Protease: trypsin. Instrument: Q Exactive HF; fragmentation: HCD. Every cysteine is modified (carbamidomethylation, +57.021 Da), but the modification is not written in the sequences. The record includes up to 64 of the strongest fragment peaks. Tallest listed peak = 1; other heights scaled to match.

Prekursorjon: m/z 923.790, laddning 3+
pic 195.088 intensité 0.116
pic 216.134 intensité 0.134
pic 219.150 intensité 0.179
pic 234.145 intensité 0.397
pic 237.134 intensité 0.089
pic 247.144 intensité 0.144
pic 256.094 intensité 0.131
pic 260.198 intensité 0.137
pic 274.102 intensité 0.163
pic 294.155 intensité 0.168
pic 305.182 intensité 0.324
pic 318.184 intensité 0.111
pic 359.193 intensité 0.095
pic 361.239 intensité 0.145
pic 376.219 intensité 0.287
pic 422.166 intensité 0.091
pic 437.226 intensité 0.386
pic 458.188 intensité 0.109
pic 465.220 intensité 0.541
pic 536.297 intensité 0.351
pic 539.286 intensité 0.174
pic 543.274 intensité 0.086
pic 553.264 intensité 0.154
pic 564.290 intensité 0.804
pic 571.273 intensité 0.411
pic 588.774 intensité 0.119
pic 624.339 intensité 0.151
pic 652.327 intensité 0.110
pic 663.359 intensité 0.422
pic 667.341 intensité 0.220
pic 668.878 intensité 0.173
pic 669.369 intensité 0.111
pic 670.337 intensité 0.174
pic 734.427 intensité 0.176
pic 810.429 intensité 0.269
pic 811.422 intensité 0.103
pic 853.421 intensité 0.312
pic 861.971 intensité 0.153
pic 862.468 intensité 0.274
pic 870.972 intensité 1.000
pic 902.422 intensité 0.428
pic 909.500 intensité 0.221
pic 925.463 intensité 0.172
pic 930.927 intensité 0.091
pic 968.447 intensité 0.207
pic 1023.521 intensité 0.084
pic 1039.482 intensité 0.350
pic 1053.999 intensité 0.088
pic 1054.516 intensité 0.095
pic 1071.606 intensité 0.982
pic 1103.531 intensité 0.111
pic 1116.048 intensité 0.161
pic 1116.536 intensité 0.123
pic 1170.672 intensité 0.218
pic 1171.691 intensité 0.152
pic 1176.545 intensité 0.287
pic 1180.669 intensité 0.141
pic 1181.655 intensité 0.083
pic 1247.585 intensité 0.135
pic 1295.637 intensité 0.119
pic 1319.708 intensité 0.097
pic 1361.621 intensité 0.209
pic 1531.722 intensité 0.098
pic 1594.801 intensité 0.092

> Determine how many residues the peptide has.
Number of residues: 28.

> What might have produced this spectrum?
AAQGHVVFVNSGAGLNAHADWGAYAASK
Conf.: very strong, 99%

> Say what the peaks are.
| m/z | ion |
|---|---|
| 195.088 | GH internal |
| 216.134 | y2-H2O+ |
| 219.150 | VF-CO internal |
| 234.145 | y2+ |
| 237.134 | HV internal |
| 247.144 | VF internal |
| 294.155 | GHV internal |
| 305.182 | y3+ |
| 359.193 | y4-NH3+ |
| 376.219 | y4+ |
| 437.226 | a5+ |
| 465.220 | b5+ |
| 536.297 | a6+ |
| 539.286 | y5+ |
| 564.290 | b6+ |
| 588.774 | y11++ |
| 663.359 | b7+ |
| 667.341 | y7+ |
| 810.429 | b8+ |
| 853.421 | y8+ |
| 909.500 | b9+ |
| 930.927 | y19++ |
| 968.447 | y9+ |
| 1023.521 | b10+ |
| 1039.482 | y10+ |
| 1053.999 | y21++ |
| 1103.531 | y22++ |
| 1116.048 | b23++ |
| 1176.545 | y11+ |
| 1247.585 | y12+ |
| 1295.637 | b14+ |
| 1361.621 | y13+ |
| 1531.722 | y15+ |